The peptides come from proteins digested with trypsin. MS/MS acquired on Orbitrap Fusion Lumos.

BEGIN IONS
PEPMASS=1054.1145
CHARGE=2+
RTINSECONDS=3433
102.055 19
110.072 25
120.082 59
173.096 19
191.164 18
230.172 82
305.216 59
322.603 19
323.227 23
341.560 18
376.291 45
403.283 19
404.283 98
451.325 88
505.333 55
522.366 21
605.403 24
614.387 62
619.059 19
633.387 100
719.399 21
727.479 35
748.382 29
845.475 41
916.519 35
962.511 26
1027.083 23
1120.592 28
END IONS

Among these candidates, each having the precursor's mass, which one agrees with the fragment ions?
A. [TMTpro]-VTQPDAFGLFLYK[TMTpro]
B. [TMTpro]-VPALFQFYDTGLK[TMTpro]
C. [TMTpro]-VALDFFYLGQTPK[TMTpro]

Candidate A. How many b and y ions does each candidate match? 9 for A, 2 for B and 2 for C.

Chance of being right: 0.99
Assignments:
120.08: imm(F)
305.22: tag ion
376.29: a1
404.28: b1
451.33: y1
505.33: b2
605.40: a3
614.39: y2
633.39: b3
727.48: y3
845.48: b5
916.52: b6
1120.59: b8